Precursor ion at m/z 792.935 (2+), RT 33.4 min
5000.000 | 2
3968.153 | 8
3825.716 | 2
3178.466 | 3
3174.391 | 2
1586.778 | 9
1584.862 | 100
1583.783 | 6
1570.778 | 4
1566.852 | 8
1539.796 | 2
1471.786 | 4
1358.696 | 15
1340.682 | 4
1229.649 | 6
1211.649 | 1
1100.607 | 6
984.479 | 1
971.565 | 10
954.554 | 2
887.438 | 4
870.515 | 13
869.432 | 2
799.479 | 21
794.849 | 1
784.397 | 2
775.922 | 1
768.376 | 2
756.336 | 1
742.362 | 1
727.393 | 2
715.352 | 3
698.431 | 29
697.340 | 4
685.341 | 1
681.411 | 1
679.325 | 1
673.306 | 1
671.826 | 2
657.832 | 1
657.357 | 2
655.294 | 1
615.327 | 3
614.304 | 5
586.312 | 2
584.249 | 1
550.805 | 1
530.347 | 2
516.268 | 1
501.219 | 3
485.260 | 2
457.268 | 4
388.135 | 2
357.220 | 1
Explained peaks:
| m/z | ion |
|---|---|
| 530.35 | y4 |
| 698.43 | y6 +PA |
| 799.48 | y7 +T |
| 870.52 | y8 +A |
| 971.57 | y9 +T |
| 1100.61 | y10 +E |
| 550.81 | y10^2 |
| 1229.65 | y11 +E |
| 615.33 | y11^2 |
| 1358.70 | y12 +E |
| 1471.79 | y13 +L |
| 485.26 | b4 |
| 614.30 | b5 +E |
| 715.35 | b6 +T |
| 887.44 | b8 +AT |
| 984.48 | b9 +P |
| 681.41 | y6-NH3 |
| 1211.65 | y11-H2O |
| 1340.68 | y12-H2O |
| 727.39 | y13-H2O^2 |
| 697.34 | b6-H2O |
| 768.38 | b7-H2O |
| 869.43 | b8-H2O |
| 457.27 | a4 |
| 586.31 | a5 |
| 1584.86 | precursor |
| 388.14 | internal-EEE |
| 501.22 | internal-LEEE |
Putative peptide: LLEEETATPANLKR - 99%
PTMs: none
Share of listed intensity explained: 79%
Backbone bonds with an ion: 10 of 13
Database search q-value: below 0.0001
Stretches of unproven order: N11-R14

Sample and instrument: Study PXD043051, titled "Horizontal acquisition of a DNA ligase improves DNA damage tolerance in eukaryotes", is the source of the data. The sample comes from Adineta vaga. Recorded for this sample: material: whole animal soluble protein extract. Cleaved with trypsin. The measurements were made on timsTOF Pro.